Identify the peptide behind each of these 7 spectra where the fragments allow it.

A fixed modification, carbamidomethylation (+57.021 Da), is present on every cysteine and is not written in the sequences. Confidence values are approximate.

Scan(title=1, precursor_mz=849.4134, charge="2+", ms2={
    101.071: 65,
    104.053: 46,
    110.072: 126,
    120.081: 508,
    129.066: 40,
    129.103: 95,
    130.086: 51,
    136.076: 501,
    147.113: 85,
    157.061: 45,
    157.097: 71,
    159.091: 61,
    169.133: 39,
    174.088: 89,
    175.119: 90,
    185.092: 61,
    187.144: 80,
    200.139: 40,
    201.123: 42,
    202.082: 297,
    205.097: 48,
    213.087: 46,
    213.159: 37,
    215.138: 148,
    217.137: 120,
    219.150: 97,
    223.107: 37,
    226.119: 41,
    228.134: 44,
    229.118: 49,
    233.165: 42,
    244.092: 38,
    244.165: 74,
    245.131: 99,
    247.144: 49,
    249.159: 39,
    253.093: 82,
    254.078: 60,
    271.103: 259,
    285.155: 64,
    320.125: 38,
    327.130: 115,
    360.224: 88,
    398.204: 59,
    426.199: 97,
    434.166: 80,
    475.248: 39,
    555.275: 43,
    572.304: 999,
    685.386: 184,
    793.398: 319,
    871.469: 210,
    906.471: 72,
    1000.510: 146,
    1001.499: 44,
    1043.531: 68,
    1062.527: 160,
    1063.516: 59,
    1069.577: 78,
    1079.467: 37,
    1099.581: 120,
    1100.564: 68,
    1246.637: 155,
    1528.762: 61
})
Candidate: IFM[Oxidation]DISADELLCVR
Match confidence: toss-up, 60%
Fragment matches:
* 104.053 = immonium M
* 120.081 = immonium F
* 175.119 = y1
* 233.165 = a2
* 572.304 = b5-CH4SO
* 1062.527 = y9

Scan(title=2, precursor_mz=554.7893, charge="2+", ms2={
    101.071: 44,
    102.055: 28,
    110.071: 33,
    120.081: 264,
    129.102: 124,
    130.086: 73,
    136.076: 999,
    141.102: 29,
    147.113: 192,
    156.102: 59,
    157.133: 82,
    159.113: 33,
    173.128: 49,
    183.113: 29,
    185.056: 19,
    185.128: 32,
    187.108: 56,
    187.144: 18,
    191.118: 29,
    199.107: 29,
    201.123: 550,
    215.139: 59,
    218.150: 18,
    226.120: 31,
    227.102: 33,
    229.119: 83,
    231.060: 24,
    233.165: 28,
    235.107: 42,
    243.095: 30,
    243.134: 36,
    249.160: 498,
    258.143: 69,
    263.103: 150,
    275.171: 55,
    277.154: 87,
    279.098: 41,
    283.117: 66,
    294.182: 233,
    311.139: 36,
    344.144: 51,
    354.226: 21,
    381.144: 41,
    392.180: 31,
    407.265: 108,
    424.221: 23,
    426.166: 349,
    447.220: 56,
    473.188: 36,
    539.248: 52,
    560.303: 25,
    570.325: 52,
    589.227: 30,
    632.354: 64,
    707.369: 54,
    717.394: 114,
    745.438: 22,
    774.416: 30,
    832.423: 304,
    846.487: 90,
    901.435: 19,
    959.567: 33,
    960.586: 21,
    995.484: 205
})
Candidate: LYDFYLFK
Match confidence: near certain, 99%
Elemental formula: C58H77N9O13
Precursor error: -0.0 ppm
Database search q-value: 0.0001
Protein: Glutamine-rich 1 (qrich1, Q4V9P2)
Fragment matches:
* 120.081 = immonium F
* 129.102 = y1-H2O
* 130.086 = y1-NH3
* 136.076 = immonium Y
* 147.113 = y1
* 235.107 = int. DF-CO
* 249.160 = a2
* 263.103 = int. DF
* 277.154 = b2
* 279.098 = int. YD
* 294.182 = y2
* 311.139 = int. FY
* 392.180 = b3
* 407.265 = y3
* 424.221 = int. FYL
* 426.166 = int. YDF
* 539.248 = b4
* 570.325 = y4
* 589.227 = int. YDFY
* 717.394 = y5
* 832.423 = y6
* 995.484 = y7

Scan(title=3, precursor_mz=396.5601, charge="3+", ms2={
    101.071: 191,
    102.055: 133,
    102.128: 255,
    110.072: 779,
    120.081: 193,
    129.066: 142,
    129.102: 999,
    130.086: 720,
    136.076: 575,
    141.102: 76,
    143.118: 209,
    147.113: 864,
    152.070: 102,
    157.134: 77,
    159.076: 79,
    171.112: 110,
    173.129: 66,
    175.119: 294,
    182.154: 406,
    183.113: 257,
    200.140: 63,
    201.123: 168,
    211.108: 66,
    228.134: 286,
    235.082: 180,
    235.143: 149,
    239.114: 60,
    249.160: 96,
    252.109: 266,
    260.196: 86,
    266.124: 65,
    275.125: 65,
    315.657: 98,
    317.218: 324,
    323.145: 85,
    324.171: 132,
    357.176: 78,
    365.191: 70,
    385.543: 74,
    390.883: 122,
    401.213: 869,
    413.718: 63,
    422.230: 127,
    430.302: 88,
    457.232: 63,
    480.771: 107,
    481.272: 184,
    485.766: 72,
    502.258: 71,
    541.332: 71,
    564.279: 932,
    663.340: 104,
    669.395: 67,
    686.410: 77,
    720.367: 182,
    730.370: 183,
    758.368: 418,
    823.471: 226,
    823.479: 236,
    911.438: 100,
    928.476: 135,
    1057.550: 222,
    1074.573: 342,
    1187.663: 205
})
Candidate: LNHHQQIGLK
Match confidence: near certain, 99%
Elemental formula: C52H86N18O14
Precursor error: +1.2 ppm
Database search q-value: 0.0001
Protein: DNA polymerase beta (polb, Q6DRD3)
Fragment matches:
* 101.071 = immonium Q
* 110.072 = immonium H
* 129.102 = y1-H2O
* 130.086 = y1-NH3
* 147.113 = y1
* 200.140 = a2
* 211.108 = b2-NH3
* 228.134 = b2
* 260.196 = y2
* 315.657 = b5++
* 317.218 = y3
* 365.191 = b3
* 390.883 = precursor-NH3+++
* 430.302 = y4
* 480.771 = y8++
* 502.258 = b4
* 541.332 = y5-NH3
* 669.395 = y6-NH3
* 686.410 = y6
* 730.370 = a6
* 758.368 = b6
* 823.479 = y7
* 911.438 = b8-NH3
* 928.476 = b8
* 1057.550 = y9-NH3
* 1074.573 = y9
* 1187.663 = precursor

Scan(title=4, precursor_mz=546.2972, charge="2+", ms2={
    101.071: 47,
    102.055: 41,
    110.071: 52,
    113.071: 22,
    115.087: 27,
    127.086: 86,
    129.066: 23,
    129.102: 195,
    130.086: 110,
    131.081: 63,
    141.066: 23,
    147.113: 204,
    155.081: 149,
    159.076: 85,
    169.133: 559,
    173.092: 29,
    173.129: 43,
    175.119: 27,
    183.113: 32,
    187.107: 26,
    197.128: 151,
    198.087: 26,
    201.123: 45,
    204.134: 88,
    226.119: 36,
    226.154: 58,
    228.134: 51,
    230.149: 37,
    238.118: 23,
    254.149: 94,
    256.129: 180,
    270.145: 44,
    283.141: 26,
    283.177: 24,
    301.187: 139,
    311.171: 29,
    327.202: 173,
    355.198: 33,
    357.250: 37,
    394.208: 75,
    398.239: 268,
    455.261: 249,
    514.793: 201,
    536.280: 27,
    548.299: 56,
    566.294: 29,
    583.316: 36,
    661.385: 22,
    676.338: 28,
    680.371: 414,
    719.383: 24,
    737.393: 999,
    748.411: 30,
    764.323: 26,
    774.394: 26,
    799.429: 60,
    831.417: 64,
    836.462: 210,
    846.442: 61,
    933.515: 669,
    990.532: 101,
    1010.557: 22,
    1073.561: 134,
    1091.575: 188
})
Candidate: TGPVGPQGPPGK
Match confidence: near certain, 99%
Elemental formula: C48H78N14O15
Precursor error: +2.5 ppm
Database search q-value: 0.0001
Protein: Collagen type XI alpha-1b (col11a1b, D6MUD3)
Fragment matches:
* 101.071 = immonium Q
* 127.086 = int. GP-CO
* 129.102 = y1-H2O
* 130.086 = y1-NH3
* 131.081 = a2
* 141.066 = b2-H2O
* 147.113 = y1
* 155.081 = int. GP
* 159.076 = b2
* 169.133 = int. PV-CO
* 187.107 = y2-NH3
* 197.128 = int. PV
* 204.134 = y2
* 226.119 = int. PQ
* 228.134 = a3
* 238.118 = b3-H2O
* 254.149 = int. GPV
* 256.129 = b3
* 283.141 = int. GPQ
* 283.177 = y3-H2O
* 301.187 = y3
* 311.171 = int. GPVG
* 327.202 = a4
* 355.198 = b4
* 394.208 = b5-H2O
* 398.239 = y4
* 455.261 = y5
* 536.280 = int. PVGPQG
* 566.294 = y6-NH3
* 583.316 = y6
* 676.338 = b8-H2O
* 680.371 = y7
* 737.393 = y8
* 836.462 = y9
* 933.515 = y10
* 990.532 = y11

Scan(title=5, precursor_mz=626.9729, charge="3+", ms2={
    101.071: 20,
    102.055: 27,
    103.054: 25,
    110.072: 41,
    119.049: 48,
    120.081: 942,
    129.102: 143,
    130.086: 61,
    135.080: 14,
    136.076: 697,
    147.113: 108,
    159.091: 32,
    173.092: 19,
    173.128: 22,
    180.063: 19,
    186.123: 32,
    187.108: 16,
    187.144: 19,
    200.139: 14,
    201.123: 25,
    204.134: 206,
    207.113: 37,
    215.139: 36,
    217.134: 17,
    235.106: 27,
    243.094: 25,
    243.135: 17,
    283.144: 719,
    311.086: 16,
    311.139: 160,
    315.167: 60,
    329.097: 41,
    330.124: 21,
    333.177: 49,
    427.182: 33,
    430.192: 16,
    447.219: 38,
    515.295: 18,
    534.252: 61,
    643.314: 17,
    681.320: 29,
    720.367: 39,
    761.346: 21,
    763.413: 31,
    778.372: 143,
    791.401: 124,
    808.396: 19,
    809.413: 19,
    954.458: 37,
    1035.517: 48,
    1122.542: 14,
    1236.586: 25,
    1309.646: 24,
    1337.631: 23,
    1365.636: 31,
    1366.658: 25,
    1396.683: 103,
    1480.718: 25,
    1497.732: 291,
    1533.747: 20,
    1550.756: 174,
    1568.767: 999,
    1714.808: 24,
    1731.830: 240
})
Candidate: FYATSVRFEPFSNEGK
Match confidence: near certain, 99%
Elemental formula: C87H123N21O26
Precursor error: +1.1 ppm
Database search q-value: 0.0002
Protein: Calreticulin (calr3b, A0A0R4IL29)
Fragment matches:
* 102.055 = immonium E
* 120.081 = immonium F
* 129.102 = y1-H2O
* 130.086 = y1-NH3
* 136.076 = immonium Y
* 147.113 = y1
* 173.092 = int. AT
* 186.123 = y2-H2O
* 187.108 = y2-NH3
* 204.134 = y2
* 207.113 = int. YA-CO
* 235.106 = int. YA
* 283.144 = a2
* 311.139 = b2
* 315.167 = y3-H2O
* 333.177 = y3
* 430.192 = y4-NH3
* 447.219 = y4
* 534.252 = y5
* 681.320 = y6
* 761.346 = y7-NH3
* 778.372 = y7
* 808.396 = b7-NH3
* 1309.646 = y11
* 1396.683 = y12
* 1480.718 = y13-NH3
* 1497.732 = y13
* 1550.756 = y14-H2O
* 1568.767 = y14
* 1731.830 = y15

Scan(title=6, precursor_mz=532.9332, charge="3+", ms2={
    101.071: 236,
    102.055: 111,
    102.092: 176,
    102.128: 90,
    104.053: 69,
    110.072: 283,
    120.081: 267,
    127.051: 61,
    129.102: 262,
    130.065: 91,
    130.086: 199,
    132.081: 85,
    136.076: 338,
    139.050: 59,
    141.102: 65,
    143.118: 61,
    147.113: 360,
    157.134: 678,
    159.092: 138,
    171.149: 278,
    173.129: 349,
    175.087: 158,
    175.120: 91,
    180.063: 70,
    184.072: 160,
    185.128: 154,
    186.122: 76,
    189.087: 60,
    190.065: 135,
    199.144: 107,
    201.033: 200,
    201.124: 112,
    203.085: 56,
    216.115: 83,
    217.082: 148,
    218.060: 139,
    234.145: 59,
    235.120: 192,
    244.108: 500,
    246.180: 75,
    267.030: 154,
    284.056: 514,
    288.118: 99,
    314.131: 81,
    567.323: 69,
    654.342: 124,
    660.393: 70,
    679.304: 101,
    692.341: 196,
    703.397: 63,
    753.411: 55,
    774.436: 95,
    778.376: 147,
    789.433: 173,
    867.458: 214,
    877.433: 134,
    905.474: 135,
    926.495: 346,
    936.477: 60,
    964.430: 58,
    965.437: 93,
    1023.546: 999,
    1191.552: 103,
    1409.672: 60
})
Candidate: GCGWIPHESVEVVK
Match confidence: near certain, 99%
Elemental formula: C71H109N19O21S
Precursor error: +0.7 ppm
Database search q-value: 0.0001
Protein: Nebulin isoform X1 (neb, A0AC58GGB3)
Fragment matches:
* 102.055 = immonium E
* 110.072 = immonium H
* 129.102 = y1-H2O
* 130.086 = y1-NH3
* 147.113 = y1
* 159.092 = immonium W
* 173.129 = y3++
* 190.065 = a2
* 218.060 = b2
* 246.180 = y2
* 660.393 = y6
* 679.304 = int. PHESVE
* 789.433 = y7
* 926.495 = y8
* 1023.546 = y9

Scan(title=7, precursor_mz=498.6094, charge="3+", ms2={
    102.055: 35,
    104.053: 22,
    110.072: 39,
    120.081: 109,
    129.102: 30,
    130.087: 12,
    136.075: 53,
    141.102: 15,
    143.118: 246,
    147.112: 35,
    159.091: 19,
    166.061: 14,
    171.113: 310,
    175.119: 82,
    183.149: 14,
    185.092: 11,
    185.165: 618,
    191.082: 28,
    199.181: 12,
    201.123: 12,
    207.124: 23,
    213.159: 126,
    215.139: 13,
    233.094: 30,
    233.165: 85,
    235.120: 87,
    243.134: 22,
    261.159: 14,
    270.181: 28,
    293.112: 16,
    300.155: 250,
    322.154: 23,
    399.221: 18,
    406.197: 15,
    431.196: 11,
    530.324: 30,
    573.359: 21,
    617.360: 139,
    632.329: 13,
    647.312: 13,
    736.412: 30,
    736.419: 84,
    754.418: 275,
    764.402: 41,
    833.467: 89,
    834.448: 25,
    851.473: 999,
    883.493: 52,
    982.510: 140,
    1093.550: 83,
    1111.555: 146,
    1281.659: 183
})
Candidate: LVGIEMPHSLLER
Match confidence: near certain, 99%
Elemental formula: C66H112N18O19S
Precursor error: -0.5 ppm
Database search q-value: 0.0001
Protein: Sarcalumenin (srl, A0AUR2)
Fragment matches:
* 102.055 = immonium E
* 104.053 = immonium M
* 110.072 = immonium H
* 143.118 = int. GI-CO
* 171.113 = int. GI
* 175.119 = y1
* 185.165 = a2
* 201.123 = int. SL
* 207.124 = int. PH-CO
* 213.159 = b2
* 215.139 = int. IE-CO
* 235.120 = int. PH
* 243.134 = int. IE
* 270.181 = b3
* 300.155 = int. GIE
* 399.221 = int. VGIE
* 431.196 = int. GIEM
* 530.324 = y4
* 617.360 = y5
* 632.329 = y11-H2O++
* 736.412 = y6-H2O
* 754.418 = y6
* 833.467 = y7-H2O
* 834.448 = y7-NH3
* 851.473 = y7
* 982.510 = y8
* 1093.550 = y9-H2O
* 1111.555 = y9
* 1281.659 = y11

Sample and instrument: The material is from Danio rerio. Cleavage enzyme: trypsin. The data come from Q Exactive. Fragment m/z values are singly charged equivalents where a charge could be assigned, and as recorded otherwise.